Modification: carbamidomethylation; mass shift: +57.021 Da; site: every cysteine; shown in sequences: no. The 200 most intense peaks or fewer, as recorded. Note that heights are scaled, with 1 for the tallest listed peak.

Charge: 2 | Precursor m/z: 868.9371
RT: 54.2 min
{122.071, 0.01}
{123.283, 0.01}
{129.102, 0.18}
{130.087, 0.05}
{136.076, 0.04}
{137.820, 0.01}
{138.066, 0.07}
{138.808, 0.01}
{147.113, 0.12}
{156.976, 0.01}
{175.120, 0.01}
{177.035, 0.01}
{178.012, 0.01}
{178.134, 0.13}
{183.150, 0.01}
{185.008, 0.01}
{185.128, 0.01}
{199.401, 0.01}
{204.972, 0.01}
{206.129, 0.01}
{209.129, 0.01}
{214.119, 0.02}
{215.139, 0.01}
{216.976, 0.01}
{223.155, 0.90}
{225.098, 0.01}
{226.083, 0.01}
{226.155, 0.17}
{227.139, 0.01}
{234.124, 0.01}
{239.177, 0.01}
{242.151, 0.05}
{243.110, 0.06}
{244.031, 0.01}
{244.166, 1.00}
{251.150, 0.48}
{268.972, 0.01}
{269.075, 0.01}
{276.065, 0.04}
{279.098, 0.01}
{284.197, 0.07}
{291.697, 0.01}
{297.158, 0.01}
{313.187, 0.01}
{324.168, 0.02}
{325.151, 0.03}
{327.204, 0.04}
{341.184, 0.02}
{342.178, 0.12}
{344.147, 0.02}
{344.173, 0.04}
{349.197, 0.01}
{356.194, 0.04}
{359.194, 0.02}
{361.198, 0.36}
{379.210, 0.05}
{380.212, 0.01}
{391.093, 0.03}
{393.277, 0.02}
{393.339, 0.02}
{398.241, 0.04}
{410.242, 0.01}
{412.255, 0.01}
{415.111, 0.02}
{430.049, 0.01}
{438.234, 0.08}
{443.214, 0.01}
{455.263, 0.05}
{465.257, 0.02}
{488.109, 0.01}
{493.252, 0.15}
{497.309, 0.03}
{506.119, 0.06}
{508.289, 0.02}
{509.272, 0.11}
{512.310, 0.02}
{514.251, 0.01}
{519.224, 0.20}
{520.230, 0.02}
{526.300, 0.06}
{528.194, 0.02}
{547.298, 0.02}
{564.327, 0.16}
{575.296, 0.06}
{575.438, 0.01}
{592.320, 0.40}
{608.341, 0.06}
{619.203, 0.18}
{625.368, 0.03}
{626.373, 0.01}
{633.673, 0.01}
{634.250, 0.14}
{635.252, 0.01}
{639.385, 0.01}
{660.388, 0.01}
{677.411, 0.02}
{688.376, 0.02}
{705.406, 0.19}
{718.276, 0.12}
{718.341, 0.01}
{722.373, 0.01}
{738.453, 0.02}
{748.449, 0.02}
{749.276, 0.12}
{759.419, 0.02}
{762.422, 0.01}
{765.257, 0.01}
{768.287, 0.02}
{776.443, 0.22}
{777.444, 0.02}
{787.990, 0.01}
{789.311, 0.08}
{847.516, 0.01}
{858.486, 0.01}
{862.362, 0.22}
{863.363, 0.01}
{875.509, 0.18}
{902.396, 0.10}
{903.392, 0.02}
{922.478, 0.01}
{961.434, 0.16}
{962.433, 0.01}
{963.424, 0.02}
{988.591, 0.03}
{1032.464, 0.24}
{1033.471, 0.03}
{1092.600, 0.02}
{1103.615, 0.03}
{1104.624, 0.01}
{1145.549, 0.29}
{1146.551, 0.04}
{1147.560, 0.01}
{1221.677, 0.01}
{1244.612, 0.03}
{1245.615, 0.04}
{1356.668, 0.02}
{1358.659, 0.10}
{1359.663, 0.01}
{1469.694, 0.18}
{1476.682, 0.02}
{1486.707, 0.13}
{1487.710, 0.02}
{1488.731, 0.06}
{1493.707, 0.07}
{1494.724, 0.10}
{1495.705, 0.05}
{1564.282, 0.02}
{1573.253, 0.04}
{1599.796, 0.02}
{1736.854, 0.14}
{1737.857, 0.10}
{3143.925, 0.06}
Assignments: 147.113: y1, 244.166: y2, 359.194: y3, 519.224: y4, 634.250: y5, 749.276: y6, 862.362: y7, 961.434: y8, 1032.464: y9, 1145.549: y10, 1244.612: y11, 1358.659: y12, 1486.707: y13, 1599.796: y14, 251.150: b2, 379.210: b3, 493.252: b4, 592.320: b5, 705.406: b6, 776.443: b7, 875.509: b8, 988.591: b9, 1103.615: b10, 1493.707: b13, 129.102: y1-H2O, 130.087: y1-NH3, 226.155: y2-H2O, 227.139: y2-NH3, 341.184: y3-H2O, 1469.694: y13-NH3, 361.198: b3-H2O, 575.296: b5-NH3, 688.376: b6-NH3, 759.419: b7-NH3, 858.486: b8-NH3, 1476.682: b13-NH3, 223.155: a2, 465.257: a4, 564.327: a5, 677.411: a6, 748.449: a7, 847.516: a8, 1736.854: parent, 185.128: int. LA, 214.119: int. NV, 242.151: int. IQ, 243.110: int. QN, 276.065: int. DC, 284.197: int. VLA, 327.204: int. NVL, 342.178: int. QNV, 344.147: int. LDD, 356.194: int. IQN, 391.093: int. DDC, 398.241: int. NVLA, 443.214: int. VLDD, 455.263: int. IQNV, 506.119: int. DDCD, 380.212: b3 M+1, 520.230: y4 M+1, 635.252: y5 M+1, 777.444: b7 M+1, 863.363: y7 M+1, 962.433: y8 M+1, 1033.471: y9 M+1, 1104.624: b10 M+1, 1146.551: y10 M+1, 1147.560: y10 M+2, 1245.615: y11 M+1, 1359.663: y12 M+1, 1487.710: y13 M+1, 1737.857: parent M+1
Call: HIQNVLAVLDDCDPK (very high)
Modifications: only the fixed ones
Theoretical neutral mass: 1735.8563 Da
Matched intensity: 79%
Cleavages seen: 14 of 14
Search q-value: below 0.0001
From protein: Uncharacterized protein (FUT82_10540, A0A0B7GX27)
Residues: 23-37
Observed mass: 1735.860 Da

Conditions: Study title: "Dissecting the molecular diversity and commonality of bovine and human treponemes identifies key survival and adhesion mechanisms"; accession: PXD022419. Experimental condition: organism: Treponema phagedenis; material: cell pellet. Cleavage enzyme: trypsin. What were the spectra measured on? Q Exactive.